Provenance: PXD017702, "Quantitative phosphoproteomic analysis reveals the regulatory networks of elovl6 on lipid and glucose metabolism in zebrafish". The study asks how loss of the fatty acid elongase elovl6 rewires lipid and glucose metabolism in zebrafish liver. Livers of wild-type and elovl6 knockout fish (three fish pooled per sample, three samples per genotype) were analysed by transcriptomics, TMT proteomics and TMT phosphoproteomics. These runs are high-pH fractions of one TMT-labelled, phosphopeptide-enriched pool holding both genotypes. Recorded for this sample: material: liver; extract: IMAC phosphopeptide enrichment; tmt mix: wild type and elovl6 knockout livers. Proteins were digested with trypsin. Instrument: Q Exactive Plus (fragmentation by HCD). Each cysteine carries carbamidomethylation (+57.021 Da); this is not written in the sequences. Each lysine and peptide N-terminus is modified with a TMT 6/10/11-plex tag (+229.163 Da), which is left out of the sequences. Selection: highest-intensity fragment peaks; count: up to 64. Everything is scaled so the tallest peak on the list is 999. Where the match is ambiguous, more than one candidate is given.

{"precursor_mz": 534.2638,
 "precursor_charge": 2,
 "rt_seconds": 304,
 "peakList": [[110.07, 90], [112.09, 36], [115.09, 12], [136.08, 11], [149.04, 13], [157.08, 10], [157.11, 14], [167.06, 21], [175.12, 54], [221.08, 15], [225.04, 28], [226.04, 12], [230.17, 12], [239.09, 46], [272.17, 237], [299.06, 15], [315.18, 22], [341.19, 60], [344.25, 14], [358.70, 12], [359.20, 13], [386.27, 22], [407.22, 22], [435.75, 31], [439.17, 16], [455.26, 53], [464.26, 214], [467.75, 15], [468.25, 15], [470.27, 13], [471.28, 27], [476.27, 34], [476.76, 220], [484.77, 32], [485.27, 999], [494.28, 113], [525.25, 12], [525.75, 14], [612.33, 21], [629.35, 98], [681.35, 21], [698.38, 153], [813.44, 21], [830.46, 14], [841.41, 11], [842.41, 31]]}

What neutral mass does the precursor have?
1066.513 Da, calculated as (m/z − 1.00728) × 2.

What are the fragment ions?
112.09 imm R-NH3
157.11 y1-H2O
175.12 y1
230.17 intact tag
272.17 y2
315.18 b4++
341.19 y3-H3PO4
439.17 y3
485.27 parent-H3PO4++
525.25 parent-H2O++
525.75 parent-NH3++
612.33 b4-NH3
629.35 b4
698.38 b5-H3PO4

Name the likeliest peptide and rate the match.
  DRGAS[Phospho]PR (confidence 95%)

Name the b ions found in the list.
b4.

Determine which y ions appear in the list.
y1, y2 and y3.